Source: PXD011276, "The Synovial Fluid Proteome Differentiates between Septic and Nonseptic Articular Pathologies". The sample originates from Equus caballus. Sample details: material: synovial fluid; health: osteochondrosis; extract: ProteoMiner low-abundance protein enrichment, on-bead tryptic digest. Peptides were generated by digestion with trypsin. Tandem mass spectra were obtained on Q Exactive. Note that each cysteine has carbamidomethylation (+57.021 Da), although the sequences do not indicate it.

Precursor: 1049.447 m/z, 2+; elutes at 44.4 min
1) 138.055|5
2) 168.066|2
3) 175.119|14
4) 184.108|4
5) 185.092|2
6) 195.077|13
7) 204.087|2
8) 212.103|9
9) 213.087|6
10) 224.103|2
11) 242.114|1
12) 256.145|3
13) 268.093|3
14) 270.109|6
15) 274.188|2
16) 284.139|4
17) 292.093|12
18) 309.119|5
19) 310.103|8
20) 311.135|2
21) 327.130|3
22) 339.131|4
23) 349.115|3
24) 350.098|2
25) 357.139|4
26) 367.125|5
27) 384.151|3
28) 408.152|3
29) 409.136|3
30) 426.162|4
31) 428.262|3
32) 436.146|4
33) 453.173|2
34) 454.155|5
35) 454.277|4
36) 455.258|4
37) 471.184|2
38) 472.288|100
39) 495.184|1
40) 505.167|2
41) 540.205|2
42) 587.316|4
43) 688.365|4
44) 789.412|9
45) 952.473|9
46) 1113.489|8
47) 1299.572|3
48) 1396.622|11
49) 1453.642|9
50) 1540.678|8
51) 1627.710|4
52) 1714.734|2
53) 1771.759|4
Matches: no reliable match
Neutral mass: 2096.879 Da